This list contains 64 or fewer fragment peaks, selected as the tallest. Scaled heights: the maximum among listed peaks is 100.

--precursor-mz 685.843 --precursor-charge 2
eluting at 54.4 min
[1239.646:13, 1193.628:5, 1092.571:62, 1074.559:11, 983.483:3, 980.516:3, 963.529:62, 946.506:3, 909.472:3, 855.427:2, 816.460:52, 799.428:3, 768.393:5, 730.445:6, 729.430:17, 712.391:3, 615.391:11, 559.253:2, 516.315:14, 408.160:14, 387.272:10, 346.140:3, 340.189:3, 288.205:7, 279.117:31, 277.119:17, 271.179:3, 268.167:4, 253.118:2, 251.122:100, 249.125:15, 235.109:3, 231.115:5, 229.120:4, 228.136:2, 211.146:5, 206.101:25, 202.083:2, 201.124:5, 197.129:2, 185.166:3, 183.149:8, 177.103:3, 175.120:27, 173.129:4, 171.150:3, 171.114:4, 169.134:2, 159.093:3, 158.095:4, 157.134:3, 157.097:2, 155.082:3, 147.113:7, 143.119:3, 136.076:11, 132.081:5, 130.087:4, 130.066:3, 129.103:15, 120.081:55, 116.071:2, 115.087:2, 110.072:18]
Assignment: MFEFSNVEVLR
Confidence: confident, 99%
Modified residues: none
Monoisotopic mass: 1369.6700 Da
Share of listed intensity explained: 74%
Residues whose order the peaks leave open: none
Fragment ions: y1+ = 175.12 | y2+ = 288.21 | y3+ = 387.27 | y4+ = 516.32 | y5+ = 615.39 | y6+ = 729.43 | y7+ = 816.46 | y8+ = 963.53 | y9+ = 1092.57 | y10+ = 1239.65 | b2+ = 279.12 | b3+ = 408.16 | y1-NH3+ = 158.10 | y2-NH3+ = 271.18 | y7-NH3+ = 799.43 | y8-NH3+ = 946.51 | y9-H2O+ = 1074.56 | a2+ = 251.12 | int(VE-CO) = 201.12 | int(SN) = 202.08 | int(VE) = 229.12 | int(FS) = 235.11 | int(FE-CO) = 249.13 | int(FE) = 277.12 | imm F = 120.08

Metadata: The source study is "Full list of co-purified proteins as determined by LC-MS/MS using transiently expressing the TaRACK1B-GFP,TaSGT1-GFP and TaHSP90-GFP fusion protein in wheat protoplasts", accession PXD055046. The material is from Triticum aestivum. Protein digestion was performed with trypsin. Which fragmentation method? HCD.